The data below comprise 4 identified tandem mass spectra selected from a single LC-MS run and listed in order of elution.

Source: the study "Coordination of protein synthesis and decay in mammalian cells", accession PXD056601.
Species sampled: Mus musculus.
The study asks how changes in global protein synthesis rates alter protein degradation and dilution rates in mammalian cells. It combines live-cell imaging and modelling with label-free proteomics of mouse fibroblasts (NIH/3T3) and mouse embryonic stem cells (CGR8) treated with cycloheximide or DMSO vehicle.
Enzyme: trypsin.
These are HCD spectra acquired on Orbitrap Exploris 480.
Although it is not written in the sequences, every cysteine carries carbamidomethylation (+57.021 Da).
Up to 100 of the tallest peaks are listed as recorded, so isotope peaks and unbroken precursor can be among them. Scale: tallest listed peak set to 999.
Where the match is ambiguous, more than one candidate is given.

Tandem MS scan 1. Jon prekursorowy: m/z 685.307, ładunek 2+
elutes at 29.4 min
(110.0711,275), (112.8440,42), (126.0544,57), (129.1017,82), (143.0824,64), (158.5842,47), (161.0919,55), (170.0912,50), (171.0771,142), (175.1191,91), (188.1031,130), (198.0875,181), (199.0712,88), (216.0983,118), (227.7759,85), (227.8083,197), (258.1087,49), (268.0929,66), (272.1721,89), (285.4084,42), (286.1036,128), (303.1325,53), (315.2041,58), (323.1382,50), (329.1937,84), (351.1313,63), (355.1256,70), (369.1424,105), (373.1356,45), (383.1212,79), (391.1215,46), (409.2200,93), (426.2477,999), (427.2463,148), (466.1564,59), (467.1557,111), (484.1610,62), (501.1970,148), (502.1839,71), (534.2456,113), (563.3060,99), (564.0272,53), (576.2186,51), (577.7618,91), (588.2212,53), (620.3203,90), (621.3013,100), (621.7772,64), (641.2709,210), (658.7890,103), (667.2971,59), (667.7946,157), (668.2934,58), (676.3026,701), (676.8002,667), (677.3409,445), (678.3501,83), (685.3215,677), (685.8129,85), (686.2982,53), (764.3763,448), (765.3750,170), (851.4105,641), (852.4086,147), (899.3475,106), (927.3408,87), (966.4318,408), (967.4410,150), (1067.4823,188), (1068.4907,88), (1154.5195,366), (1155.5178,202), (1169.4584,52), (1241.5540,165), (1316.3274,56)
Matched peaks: 110.07 (imm(H)), 175.12 (y1), 188.10 (a2), 198.09 (b2-H2O), 199.07 (b2-NH3), 216.10 (b2), 272.17 (y2), 286.10 (b3-NH3), 303.13 (b3), 329.19 (y3), 409.22 (y4-NH3), 426.25 (y4), 501.20 (b5-H2O), 502.18 (b5-NH3), 534.25 (y11++), 563.31 (y5), 577.76 (y12++), 588.22 (b6-H2O), 620.32 (y6), 676.30 (precursor-H2O++), 676.80 (precursor-H2O++ iso1), 677.34 (y7), 678.35 (y7 iso1), 764.38 (y8), 765.38 (y8 iso1), 851.41 (y9), 852.41 (y9 iso1), 927.34 (b10-NH3), 966.43 (y10), 967.44 (y10 iso1), 1067.48 (y11), 1068.49 (y11 iso1), 1154.52 (y12), 1155.52 (y12 iso1), 1241.55 (y13)
Top candidate: QSSTDSSGGHPGPR 99%

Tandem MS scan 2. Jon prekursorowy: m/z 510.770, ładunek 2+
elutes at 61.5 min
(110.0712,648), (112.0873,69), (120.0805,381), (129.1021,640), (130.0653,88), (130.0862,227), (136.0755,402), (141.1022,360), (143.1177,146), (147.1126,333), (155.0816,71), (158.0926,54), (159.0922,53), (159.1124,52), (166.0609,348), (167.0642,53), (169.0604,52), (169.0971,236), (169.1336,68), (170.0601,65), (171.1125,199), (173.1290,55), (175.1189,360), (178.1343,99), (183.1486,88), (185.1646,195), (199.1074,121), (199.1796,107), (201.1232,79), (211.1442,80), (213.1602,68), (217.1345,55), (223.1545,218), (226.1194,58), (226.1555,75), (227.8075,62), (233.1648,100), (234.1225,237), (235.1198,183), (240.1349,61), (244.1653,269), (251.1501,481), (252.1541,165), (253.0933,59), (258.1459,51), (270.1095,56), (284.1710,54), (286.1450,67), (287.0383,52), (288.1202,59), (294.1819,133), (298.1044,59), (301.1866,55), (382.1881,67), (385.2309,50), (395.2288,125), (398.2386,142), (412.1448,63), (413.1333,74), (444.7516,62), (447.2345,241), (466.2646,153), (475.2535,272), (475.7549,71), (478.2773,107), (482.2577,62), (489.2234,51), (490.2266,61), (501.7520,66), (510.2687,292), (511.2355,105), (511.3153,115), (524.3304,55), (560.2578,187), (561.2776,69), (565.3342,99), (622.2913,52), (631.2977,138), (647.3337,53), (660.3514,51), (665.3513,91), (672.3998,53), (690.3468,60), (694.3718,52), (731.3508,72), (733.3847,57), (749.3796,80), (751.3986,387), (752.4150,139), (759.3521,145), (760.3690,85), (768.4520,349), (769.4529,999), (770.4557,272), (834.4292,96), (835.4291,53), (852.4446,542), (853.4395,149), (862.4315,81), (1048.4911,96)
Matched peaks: 120.08 (imm(F)), 129.10 (y1-H2O), 130.09 (y1-NH3), 141.10 (a2), 147.11 (y1), 169.10 (b2), 270.11 (TGE-H2O internal), 288.12 (TGE internal), 294.18 (y2), 395.23 (y3), 466.26 (y4), 475.25 (y9++), 475.75 (y9++ iso1), 565.33 (y5), 694.37 (y6), 733.38 (y7-H2O), 751.40 (y7), 834.43 (y8-H2O), 835.43 (y8-H2O iso1), 852.44 (y8)
Top candidate: APTGEVATFK 99%

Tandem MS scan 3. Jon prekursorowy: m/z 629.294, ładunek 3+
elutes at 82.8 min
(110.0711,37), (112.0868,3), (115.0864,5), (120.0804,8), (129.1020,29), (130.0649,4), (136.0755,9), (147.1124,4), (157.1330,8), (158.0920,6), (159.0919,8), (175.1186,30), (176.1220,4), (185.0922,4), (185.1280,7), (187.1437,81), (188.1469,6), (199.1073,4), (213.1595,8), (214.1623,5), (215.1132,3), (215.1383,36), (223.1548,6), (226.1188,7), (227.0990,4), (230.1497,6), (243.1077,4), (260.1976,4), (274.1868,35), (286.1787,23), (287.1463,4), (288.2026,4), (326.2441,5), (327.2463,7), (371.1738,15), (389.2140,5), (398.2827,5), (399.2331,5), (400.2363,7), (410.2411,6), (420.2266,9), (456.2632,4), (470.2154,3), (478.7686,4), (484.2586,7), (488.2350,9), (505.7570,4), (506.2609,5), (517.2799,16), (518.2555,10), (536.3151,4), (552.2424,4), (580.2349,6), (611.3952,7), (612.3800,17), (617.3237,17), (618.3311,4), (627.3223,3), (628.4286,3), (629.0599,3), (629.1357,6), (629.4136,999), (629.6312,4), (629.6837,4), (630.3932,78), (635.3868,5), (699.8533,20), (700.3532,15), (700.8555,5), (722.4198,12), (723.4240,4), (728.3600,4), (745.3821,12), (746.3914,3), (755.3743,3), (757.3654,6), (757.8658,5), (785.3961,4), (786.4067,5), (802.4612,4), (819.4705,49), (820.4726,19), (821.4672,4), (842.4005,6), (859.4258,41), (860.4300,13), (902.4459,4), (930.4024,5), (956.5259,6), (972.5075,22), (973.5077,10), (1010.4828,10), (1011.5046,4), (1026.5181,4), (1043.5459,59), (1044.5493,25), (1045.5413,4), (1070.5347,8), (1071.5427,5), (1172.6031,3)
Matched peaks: 110.07 (imm(H)), 112.09 (imm(R-NH3)), 120.08 (imm(F)), 158.09 (y1-NH3), 159.09 (imm(W)), 175.12 (y1), 176.12 (y1 iso1), 627.32 (y5), 699.85 (y13++), 700.35 (y13++ iso1), 700.86 (y13++ iso2), 755.37 (y6), 757.37 (y14++), 757.87 (y14++ iso1), 902.45 (y7), 1070.53 (y9), 1071.54 (y9 iso1)
Top candidate: WSVDGPSSPAFQEHVSR 90%
Probable second peptide in the scan: TIALNQVEDVR/2 at m/z 629.34, with 215.14 (b2), 274.19 (y2), 286.18 (b3), 389.21 (y3), 518.26 (y4), 617.32 (y5), 745.38 (y6), 859.43 (y7), 972.51 (y8), 1043.55 (y9)

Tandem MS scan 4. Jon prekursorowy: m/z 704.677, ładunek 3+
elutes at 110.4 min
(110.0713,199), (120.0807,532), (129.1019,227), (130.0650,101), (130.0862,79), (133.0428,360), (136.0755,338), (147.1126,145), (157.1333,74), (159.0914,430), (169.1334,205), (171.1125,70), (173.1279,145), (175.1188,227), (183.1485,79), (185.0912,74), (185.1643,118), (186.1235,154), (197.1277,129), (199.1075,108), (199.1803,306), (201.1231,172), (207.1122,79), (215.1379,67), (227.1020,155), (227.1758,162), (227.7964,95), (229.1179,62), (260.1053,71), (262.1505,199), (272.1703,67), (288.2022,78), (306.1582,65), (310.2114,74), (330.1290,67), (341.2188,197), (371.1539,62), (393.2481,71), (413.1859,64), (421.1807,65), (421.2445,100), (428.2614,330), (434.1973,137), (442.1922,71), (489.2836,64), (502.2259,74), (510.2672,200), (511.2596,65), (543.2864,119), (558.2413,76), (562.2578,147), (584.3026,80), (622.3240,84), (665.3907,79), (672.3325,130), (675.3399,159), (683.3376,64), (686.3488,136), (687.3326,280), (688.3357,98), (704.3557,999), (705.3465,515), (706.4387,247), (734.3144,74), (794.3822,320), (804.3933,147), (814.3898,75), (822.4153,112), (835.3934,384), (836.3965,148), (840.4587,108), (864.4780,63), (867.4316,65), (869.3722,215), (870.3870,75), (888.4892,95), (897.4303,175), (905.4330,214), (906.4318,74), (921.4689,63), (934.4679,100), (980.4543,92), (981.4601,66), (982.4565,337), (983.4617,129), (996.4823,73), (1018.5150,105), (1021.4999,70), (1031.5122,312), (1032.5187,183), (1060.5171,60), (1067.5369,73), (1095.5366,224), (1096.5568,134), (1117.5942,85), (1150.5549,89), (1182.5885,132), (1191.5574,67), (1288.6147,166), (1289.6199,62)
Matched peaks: 133.04 (imm(C(cam))), 136.08 (imm(Y)), 175.12 (y1), 186.12 (y3++), 199.11 (a2), 227.10 (b2), 310.21 (PLV internal), 421.24 (b4-H2O), 428.26 (y4), 543.29 (y5), 584.30 (b5-H2O), 672.33 (y6), 804.39 (b7-H2O), 822.42 (b7), 835.39 (y7), 836.40 (y7 iso1), 921.47 (b8), 934.47 (y8), 1031.51 (y9), 1032.52 (y9 iso1), 1191.56 (y10)
Top candidate: EPLVYYGVCPVYEDGPVR 99%